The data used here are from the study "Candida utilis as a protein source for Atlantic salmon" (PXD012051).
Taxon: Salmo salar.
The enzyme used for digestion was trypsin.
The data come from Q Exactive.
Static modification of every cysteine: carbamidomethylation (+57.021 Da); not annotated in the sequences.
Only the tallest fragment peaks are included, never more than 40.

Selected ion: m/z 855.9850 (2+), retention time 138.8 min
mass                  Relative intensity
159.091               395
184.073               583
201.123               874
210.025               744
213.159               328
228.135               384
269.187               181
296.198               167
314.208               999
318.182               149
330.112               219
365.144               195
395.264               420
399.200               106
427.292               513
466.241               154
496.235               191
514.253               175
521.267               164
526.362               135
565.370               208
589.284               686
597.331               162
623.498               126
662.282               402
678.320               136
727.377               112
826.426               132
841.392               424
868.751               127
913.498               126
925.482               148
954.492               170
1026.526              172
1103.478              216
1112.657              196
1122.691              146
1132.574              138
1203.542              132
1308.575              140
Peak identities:
b3	314.208
b2	201.123
y6	589.284
b4	427.292
b6-H2O	565.370
internal PDSTL	514.253
b3-H2O	296.198
b11	1122.691
b5	526.362
Rank 1: SLILVGLAQNLPDSTLG (high, 90%)
Molecular formula: C76H131N19O25
Precursor mass error: -0.5 ppm
Share of listed intensity explained: 35%
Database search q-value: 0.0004
Observed mass: 1709.955 Da
Specificity: one end was not made by the enzyme
Order not shown by the fragments: S1-L2, G6-L11, P12-G17